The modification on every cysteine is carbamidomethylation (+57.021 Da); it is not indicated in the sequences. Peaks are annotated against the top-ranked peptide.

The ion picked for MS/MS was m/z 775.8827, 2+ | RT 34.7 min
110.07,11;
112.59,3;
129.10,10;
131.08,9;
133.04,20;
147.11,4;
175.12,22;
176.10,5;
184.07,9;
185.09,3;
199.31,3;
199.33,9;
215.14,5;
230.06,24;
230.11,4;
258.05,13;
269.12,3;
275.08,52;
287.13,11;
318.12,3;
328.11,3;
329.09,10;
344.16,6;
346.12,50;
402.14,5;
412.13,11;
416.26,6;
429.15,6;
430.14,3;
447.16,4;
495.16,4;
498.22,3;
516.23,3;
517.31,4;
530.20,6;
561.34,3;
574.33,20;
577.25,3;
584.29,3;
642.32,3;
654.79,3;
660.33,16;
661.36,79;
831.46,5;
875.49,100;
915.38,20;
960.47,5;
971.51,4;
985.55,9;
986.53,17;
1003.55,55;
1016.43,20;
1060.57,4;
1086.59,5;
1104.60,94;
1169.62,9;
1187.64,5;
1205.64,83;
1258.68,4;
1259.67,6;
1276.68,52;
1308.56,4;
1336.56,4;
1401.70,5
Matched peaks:
* 175.12 = y1
* 416.26 = y4
* 517.31 = y5
* 574.33 = y6
* 661.36 = y7
* 875.49 = y9
* 1003.55 = y10
* 1104.60 = y11
* 1205.64 = y12
* 1276.68 = y13
* 275.08 = b2
* 346.12 = b3
* 447.16 = b4
* 985.55 = y10-H2O
* 986.53 = y10-NH3
* 1086.59 = y11-H2O
* 1187.64 = y12-H2O
* 258.05 = b2-NH3
* 328.11 = b3-H2O
* 329.09 = b3-NH3
* 429.15 = b4-H2O
* 430.14 = b4-NH3
* 530.20 = b5-H2O
* 133.04 = a1
* 318.12 = a3
* 215.14 = internal TI
* 230.11 = internal TQ
* 269.12 = internal NAT-H2O
* 287.13 = internal NAT
Putative peptide: CNATTQTISGTGALR (0.99)
Mass error: -0.6 ppm
Order not shown by the fragments: C1-N2, T7-I8, G12-L14

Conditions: The sample was prepared from Schistosoma mansoni. Conditions of this sample: material: esophageal fragment of adult worm; time: adult, 45 days after mouse infection. Digestion of the proteins employed trypsin. Instrument = Q Exactive HF.